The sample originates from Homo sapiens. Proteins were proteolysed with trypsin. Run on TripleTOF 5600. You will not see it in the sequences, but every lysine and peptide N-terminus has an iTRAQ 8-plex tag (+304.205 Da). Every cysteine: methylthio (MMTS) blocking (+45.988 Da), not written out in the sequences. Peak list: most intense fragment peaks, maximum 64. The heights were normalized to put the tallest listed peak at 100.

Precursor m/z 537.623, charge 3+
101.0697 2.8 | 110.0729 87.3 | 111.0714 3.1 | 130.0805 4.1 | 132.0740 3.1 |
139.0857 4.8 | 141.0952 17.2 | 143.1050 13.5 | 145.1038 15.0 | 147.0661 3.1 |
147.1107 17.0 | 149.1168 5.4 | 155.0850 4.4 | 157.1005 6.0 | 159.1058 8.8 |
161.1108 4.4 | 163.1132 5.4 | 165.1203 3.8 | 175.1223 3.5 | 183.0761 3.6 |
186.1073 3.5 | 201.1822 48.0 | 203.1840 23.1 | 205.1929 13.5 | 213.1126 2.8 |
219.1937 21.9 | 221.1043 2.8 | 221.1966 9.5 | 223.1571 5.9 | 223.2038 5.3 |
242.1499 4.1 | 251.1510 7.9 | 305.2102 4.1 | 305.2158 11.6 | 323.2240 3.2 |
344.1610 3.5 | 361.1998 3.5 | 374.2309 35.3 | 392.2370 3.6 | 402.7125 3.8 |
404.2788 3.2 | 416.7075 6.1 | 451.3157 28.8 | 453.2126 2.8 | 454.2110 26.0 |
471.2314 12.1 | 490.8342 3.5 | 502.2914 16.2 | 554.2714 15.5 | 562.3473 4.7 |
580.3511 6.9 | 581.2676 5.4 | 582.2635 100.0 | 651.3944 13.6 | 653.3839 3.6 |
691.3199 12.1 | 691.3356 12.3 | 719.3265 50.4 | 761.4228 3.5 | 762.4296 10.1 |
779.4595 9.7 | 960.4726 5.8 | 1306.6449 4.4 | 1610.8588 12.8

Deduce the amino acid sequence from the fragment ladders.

The 3+ precursor ion, m/z 537.623, has neutral mass 1609.847 Da.

Here is the y series, read from the C-terminus and starting from water plus a proton (19.018):
y1 451.3157: +432.2979 = K(+304.21)
y2 580.3511: +129.0354 = E
y3 651.3944: +71.0433 = A
y4 779.4595: +128.0651 = Q
Last y ion to MH+: 831.39 = a gap that this step does not resolve

b series from the N-terminal end, starting value H+ (1.007):
b1 454.2110: +453.2037 = C(+45.99) with the terminal +304.21
b2 582.2635: +128.0525 = Q
b3 719.3265: +137.0630 = H
b5 960.4726: +241.1461 = tentatively L/I + Q, order unknown
Spacing between the final b ion and MH+ minus water: 632.37 = a gap that this step does not resolve

b 719.3265 plus y 779.4595 differs from the neutral mass plus two protons by 113.08 = L/I

Matched to CQHLQAEK, 1609.853 Da calc. Note that the steps do not separate L from I.

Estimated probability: 99%
Fragment matches:
mz,ion
451.32,y1
580.35,y2
651.39,y3
779.46,y4
454.21,b1
582.26,b2
719.33,b3
416.71,b4^2
960.47,b5
562.35,y2-H2O
762.43,y4-NH3
554.27,a2
691.34,a3
1610.86,precursor
242.15,int(LQ)
251.15,int(HL)
101.07,imm. Q
110.07,imm. H
305.21,whole tag